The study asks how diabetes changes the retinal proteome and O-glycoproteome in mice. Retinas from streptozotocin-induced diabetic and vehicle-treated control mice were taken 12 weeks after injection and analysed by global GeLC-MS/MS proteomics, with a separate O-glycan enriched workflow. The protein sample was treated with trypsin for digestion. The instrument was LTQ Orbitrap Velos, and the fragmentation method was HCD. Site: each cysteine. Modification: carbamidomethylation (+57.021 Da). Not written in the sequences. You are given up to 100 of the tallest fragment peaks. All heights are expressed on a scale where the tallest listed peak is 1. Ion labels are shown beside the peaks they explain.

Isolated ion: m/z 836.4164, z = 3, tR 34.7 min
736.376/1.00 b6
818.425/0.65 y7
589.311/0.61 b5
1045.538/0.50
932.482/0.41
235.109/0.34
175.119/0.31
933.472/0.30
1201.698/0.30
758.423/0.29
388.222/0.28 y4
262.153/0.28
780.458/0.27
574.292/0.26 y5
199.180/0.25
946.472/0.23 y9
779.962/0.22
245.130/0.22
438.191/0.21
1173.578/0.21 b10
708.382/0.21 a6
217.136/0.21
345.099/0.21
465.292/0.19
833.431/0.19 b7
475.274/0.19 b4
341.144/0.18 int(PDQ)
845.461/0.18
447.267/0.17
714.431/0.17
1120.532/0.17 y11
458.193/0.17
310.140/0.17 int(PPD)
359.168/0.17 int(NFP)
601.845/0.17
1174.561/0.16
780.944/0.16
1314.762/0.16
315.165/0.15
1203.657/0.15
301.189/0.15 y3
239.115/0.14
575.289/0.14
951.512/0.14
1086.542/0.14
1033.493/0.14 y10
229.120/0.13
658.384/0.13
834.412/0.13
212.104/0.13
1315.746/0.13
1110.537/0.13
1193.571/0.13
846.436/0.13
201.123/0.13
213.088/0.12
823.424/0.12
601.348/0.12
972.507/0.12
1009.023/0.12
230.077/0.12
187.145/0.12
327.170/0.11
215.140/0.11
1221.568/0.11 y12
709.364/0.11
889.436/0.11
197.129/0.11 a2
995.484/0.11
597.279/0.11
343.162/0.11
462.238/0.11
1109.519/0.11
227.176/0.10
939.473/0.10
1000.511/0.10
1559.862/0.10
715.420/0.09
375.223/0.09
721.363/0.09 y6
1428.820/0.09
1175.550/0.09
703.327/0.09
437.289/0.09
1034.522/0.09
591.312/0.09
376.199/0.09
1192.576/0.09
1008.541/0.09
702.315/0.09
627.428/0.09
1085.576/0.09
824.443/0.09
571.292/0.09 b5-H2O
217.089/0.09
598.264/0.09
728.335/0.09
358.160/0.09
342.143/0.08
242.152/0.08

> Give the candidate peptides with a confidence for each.
[Gln->pyro-Glu]-QLLHNFPPDQLTSSGAPFWSGPK
Confidence: firm, 99%

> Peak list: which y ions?
y3, y4, y5, y6, y7, y9, y10, y11 and y12.

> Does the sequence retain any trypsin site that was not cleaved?
No, none.

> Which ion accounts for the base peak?
Peak at m/z 736.376, assigned b6: the first 6 residues (QLLHNF), charge 1+.

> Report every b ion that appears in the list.
b4, b5, b6, b7 and b10.